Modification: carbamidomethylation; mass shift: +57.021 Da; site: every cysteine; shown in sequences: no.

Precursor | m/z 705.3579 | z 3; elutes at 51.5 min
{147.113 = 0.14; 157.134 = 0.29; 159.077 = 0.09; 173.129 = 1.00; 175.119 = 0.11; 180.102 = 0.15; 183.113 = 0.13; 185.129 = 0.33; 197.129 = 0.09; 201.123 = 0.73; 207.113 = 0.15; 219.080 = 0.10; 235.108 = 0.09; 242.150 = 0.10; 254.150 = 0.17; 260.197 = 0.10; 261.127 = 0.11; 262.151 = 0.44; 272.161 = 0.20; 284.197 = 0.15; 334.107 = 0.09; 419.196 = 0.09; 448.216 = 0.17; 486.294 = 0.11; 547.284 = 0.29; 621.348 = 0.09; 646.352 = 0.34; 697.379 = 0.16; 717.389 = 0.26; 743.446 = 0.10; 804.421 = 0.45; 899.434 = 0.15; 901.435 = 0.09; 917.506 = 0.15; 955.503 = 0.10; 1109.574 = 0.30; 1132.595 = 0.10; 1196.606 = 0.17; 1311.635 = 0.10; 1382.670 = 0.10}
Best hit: SLISALM[+15.9949]ADSPLSDHNWLK (confident)
Formula: C93H148N24O30S
Theoretical neutral mass: 2113.0514 Da
Precursor error: +0.2 ppm
Intensity explained: 45%
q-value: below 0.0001
Source protein: Bisucaberin biosynthesis protein C (bibC, B6EP94)
Protein positions: 618-636
Neutral mass: 2113.052 Da
Residues whose order the peaks leave open: S1-L2, I3-M7, P11-L12, S13-D14, H15-W17
Marked peaks:
{147.113 = 0.14 y1; 157.134 = 0.29 n/a; 159.077 = 0.09 n/a; 173.129 = 1.00 a2; 175.119 = 0.11 n/a; 180.102 = 0.15 n/a; 183.113 = 0.13 b2-H2O; 185.129 = 0.33 n/a; 197.129 = 0.09 n/a; 201.123 = 0.73 b2; 207.113 = 0.15 n/a; 219.080 = 0.10 n/a; 235.108 = 0.09 n/a; 242.150 = 0.10 n/a; 254.150 = 0.17 int. ISA-H2O; 260.197 = 0.10 y2; 261.127 = 0.11 n/a; 262.151 = 0.44 n/a; 272.161 = 0.20 int. ISA; 284.197 = 0.15 n/a; 334.107 = 0.09 int. M[+15.9949]AD; 419.196 = 0.09 int. SALM[+15.9949]; 448.216 = 0.17 n/a; 486.294 = 0.11 n/a; 547.284 = 0.29 n/a; 621.348 = 0.09 n/a; 646.352 = 0.34 n/a; 697.379 = 0.16 y5; 717.389 = 0.26 n/a; 743.446 = 0.10 n/a; 804.421 = 0.45 n/a; 899.434 = 0.15 y7; 901.435 = 0.09 n/a; 917.506 = 0.15 n/a; 955.503 = 0.10 n/a; 1109.574 = 0.30 y9; 1132.595 = 0.10 n/a; 1196.606 = 0.17 y10; 1311.635 = 0.10 y11; 1382.670 = 0.10 y12}

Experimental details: Sample organism: Aliivibrio salmonicida LFI1238. Recorded for this sample: strain: LFI1238; medium: minimal medium with 1% beta-chitin as sole carbon source; time: mid-exponential phase. Enzyme: trypsin. Peptides were fragmented with HCD and the spectra were recorded on Q Exactive.